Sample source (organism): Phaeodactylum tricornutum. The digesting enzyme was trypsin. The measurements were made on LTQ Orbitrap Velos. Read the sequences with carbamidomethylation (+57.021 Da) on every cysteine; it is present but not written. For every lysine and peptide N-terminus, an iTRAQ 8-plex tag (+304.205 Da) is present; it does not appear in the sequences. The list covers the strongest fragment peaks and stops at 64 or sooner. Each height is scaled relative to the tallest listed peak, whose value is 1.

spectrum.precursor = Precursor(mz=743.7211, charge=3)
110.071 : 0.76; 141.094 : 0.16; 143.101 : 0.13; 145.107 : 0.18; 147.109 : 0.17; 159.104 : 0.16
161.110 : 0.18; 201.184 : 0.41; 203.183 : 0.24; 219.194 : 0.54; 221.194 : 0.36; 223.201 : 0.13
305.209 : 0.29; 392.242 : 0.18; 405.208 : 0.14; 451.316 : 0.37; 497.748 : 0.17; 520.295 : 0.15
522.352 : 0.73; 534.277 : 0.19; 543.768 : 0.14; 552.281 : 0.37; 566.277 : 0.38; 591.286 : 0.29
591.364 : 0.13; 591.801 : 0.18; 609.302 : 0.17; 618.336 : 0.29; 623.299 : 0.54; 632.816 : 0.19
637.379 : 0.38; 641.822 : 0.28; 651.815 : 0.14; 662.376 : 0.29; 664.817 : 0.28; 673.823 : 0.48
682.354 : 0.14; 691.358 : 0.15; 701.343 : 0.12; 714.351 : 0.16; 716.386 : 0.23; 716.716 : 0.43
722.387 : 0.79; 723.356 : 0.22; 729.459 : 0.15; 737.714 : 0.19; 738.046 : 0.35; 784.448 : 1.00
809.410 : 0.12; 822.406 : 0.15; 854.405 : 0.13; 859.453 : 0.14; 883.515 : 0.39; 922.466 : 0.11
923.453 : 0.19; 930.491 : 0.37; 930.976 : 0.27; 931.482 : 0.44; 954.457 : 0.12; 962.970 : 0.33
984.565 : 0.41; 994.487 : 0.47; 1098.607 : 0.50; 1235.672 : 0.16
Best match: SQAAM[+15.9949]NAHNTVFDAK
Probability: 99%
Modifications: oxidation on M5
Calculated mass: 2228.1469 Da
Precursor mass error: -2.4 ppm
Explained intensity: 57%
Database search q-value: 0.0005
Species: Phaeodactylum tricornutum
Order taken from the database: Q2-A4
Fragment matches: 110.071 imm. H; 305.209 tag ion; 392.242 b1; 451.316 y1; 522.352 y2; 566.277 b8^2; 618.336 y8^2; 623.299 b9^2; 637.379 y3; 662.376 b4; 664.817 b10-H2O^2; 673.823 b10^2; 714.351 b11-H2O^2; 722.387 parent-CH4SO^3; 723.356 b11^2; 737.714 parent-H2O^3; 738.046 parent-NH3^3; 784.448 y4; 809.410 b5; 854.405 b13^2; 859.453 b6-CH4SO; 883.515 y5; 923.453 b6; 930.491 b7-CH4SO; 984.565 y6; 994.487 b7; 1098.607 y7; 1235.672 y8